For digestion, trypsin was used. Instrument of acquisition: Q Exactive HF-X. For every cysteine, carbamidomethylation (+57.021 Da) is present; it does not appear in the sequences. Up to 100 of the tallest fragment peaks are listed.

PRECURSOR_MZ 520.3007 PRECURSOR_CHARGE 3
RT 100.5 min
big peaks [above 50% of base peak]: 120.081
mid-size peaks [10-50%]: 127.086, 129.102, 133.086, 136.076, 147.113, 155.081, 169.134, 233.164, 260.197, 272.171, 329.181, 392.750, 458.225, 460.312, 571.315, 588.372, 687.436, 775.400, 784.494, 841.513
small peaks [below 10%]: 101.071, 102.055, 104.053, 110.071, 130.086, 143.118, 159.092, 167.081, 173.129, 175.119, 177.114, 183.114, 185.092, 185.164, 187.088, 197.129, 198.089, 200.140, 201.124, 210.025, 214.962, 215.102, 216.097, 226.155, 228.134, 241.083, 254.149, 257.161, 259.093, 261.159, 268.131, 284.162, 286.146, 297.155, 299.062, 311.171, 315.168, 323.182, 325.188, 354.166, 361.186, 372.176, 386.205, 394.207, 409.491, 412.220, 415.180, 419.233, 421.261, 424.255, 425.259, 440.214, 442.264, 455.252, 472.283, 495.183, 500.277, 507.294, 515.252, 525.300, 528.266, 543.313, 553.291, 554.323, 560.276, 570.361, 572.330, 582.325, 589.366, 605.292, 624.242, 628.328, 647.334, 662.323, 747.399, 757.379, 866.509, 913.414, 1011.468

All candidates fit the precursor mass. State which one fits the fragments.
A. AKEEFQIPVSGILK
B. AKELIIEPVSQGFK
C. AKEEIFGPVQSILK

Select C (AKEEIFGPVQSILK). Matched b and y ion counts: 6 for A, 4 for B and 13 for C.

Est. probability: 0.99
Fragment matches: 101.07 imm. Q; 102.06 imm. E; 120.08 imm. F; 127.09 internal-GP-CO; 129.10 y1-H2O; 130.09 y1-NH3; 147.11 y1; 155.08 internal-GP; 169.13 internal-PV-CO; 173.13 internal-SI-CO; 183.11 b2-NH3; 197.13 internal-PV; 198.09 internal-QS-H2O; 200.14 b2; 201.12 internal-SI; 216.10 internal-QS; 228.13 internal-VQ; 233.16 internal-IF-CO; 241.08 internal-EE-H2O; 254.15 internal-GPV; 259.09 internal-EE; 260.20 y2; 261.16 internal-IF; 297.16 internal-VQS-H2O; 311.17 b3-H2O; 315.17 internal-VQS; 325.19 internal-PVQ; 329.18 b3; 354.17 internal-EEI-H2O; 372.18 internal-EEI; 392.75 y7²⁺; 412.22 internal-PVQS; 421.26 y8²⁺; 440.21 b4-H2O; 442.26 internal-QSIL; 458.23 b4; 460.31 y4; 525.30 internal-PVQSI; 570.36 y5-H2O; 588.37 y5; 687.44 y6; 747.40 a7; 775.40 b7; 784.49 y7; 841.51 y8